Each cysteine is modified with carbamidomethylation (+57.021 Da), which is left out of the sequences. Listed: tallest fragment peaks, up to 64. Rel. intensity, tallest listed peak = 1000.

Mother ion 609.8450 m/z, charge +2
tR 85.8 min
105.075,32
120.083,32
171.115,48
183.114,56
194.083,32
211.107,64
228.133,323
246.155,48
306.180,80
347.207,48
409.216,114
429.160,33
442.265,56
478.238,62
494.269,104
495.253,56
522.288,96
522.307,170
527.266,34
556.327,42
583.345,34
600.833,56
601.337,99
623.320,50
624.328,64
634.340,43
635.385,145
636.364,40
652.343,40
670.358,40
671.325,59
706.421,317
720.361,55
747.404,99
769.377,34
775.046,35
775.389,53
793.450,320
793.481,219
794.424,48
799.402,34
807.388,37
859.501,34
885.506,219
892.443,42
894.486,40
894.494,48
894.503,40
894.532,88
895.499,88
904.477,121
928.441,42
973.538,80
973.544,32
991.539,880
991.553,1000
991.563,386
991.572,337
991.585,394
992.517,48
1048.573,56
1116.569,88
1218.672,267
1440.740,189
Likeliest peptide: LNPTSALLYAR
Confidence: confident
PTMs: none
Mass error: -1.1 ppm
Bonds covered: 8 of 10
From protein: Suppression of tumorigenicity 13 (Colon carcinoma) (Hsp70 interacting protein) (D915_008680, A0A4E0RGU0)
Protein positions: 137-147
Taxon: Fasciola hepatica
Precursor neutral mass: 1217.675 Da
Assigned peaks:
105.075,32 = unknown
120.083,32 = unknown
171.115,48 = unknown
183.114,56 = unknown
194.083,32 = unknown
211.107,64 = b2-NH3
228.133,323 = b2
246.155,48 = y2
306.180,80 = unknown
347.207,48 = unknown
409.216,114 = y3
429.160,33 = unknown
442.265,56 = unknown
478.238,62 = unknown
494.269,104 = unknown
495.253,56 = b5-H2O
522.288,96 = unknown
522.307,170 = y4
527.266,34 = unknown
556.327,42 = unknown
583.345,34 = int. PTSALL
600.833,56 = parent-H2O 2+
601.337,99 = parent-NH3 2+
623.320,50 = unknown
624.328,64 = unknown
634.340,43 = unknown
635.385,145 = y5
636.364,40 = unknown
652.343,40 = unknown
670.358,40 = unknown
671.325,59 = unknown
706.421,317 = y6
720.361,55 = unknown
747.404,99 = unknown
769.377,34 = unknown
775.046,35 = unknown
775.389,53 = unknown
793.450,320 = y7
793.481,219 = unknown
794.424,48 = unknown
799.402,34 = unknown
807.388,37 = unknown
859.501,34 = unknown
885.506,219 = unknown
892.443,42 = unknown
894.486,40 = unknown
894.494,48 = unknown
894.503,40 = y8
894.532,88 = unknown
895.499,88 = unknown
904.477,121 = unknown
928.441,42 = unknown
973.538,80 = b9
973.544,32 = y9-H2O
991.539,880 = unknown
991.553,1000 = y9
991.563,386 = unknown
991.572,337 = unknown
991.585,394 = unknown
992.517,48 = unknown
1048.573,56 = unknown
1116.569,88 = unknown
1218.672,267 = parent
1440.740,189 = unknown

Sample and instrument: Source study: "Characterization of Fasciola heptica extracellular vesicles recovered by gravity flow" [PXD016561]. The material is from Fasciola hepatica. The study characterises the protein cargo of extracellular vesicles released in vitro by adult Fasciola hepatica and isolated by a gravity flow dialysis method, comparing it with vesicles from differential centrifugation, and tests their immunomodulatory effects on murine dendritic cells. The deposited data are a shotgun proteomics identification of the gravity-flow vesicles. Sample details: material: extracellular vesicles from excretory-secretory products; time: adult stage, 5 h culture; extract: gravity flow dialysis isolation. Protease for the digest: trypsin.